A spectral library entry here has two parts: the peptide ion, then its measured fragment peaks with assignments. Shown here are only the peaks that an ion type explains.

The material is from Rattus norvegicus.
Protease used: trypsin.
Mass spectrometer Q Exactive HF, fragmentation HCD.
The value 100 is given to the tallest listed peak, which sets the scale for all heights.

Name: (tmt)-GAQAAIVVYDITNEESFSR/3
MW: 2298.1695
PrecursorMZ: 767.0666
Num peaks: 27
120.08 9 imm(F)
136.08 26 imm(Y)
171.15 5 internal VV-28
175.12 12 y1
199.14 5 internal VV
230.17 14 cleaved tag
262.15 10 y2
279.10 7 internal YD
378.17 12 internal VYD
409.22 7 y3
486.29 6 b3
496.25 18 y4
557.32 24 b4
625.30 15 y5
628.36 87 b5
741.45 100 b6
754.34 10 y6
840.52 54 b7
868.38 27 y7
939.59 22 b8
969.43 46 y8
1082.51 20 y9
1180.51 5 y10-17
1197.54 29 y10
1217.68 11 b10
1360.60 34 y11
1459.67 13 y12
Match confidence: 99%

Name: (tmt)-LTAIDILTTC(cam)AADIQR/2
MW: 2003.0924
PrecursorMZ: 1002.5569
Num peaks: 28
175.12 33 y1
230.17 51 cleaved tag
286.15 8 y2-17
303.18 8 y2
315.26 23 a1
343.25 62 b1
416.26 89 y3
444.30 37 b2
487.35 6 a3
515.34 47 b3
531.29 7 y4
600.43 7 a4
628.43 41 b4
743.45 100 b5
833.40 13 y7
856.54 40 b6
934.45 16 y8
969.62 32 b7
993.55 30 prec-18(2+)
1035.49 27 y9
1070.67 14 b8
1148.57 36 y10
1261.65 53 y11
1376.68 45 y12
1489.77 22 y13
1560.80 17 y14
1588.85 28 b13
1661.86 40 y15
Match confidence: 99%

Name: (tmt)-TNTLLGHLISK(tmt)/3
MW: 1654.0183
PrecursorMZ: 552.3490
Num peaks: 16
110.07 100 imm(H)
167.09 15 internal GH-28
195.09 8 internal GH
223.16 5 y2-18(2+)
230.17 48 cleaved tag
251.15 7 internal HL
376.28 34 y1
463.31 59 y2
483.78 32 b7(2+)
540.32 9 b8(2+)
546.31 20 b3
576.39 71 y3
659.39 24 b4
689.48 37 y4
772.48 19 b5
829.50 65 b6
Match confidence: 99%

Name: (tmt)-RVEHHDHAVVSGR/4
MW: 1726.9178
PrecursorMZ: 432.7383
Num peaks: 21
110.07 100 imm(H)
112.09 7 imm(R-17)
158.09 11 y1-17
175.12 20 y1
230.17 7 cleaved tag
302.15 8 y3-17
319.17 29 y3
363.21 5 y7(2+)
380.87 26 b7(3+)
418.24 74 y4
428.24 5 prec-18(4+)
444.76 8 b5(2+)
493.76 5 b6-17(2+)
502.27 72 b6(2+)
517.31 50 y5
561.80 11 b7-18(2+)
570.80 19 b7(2+)
588.35 26 y6
606.32 6 b8(2+)
614.38 6 b3
751.45 7 b4
Match confidence: 99%

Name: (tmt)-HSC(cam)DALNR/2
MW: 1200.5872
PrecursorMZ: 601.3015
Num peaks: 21
110.07 10 imm(H)
112.09 12 imm(R-17)
158.09 10 y1-17
175.12 65 y1
230.17 68 cleaved tag
272.13 20 y2-17
339.23 12 a1
365.16 18 b4(2+)
367.23 38 b1
400.68 16 b5(2+)
454.26 8 b2
456.26 6 y4-17
473.28 100 y4
592.29 11 prec-18(2+)
592.79 23 prec-17(2+)
729.32 70 b4
748.33 7 y6
800.36 27 b5
835.37 48 y7
913.45 22 b6
1027.48 21 b7
Match confidence: 99%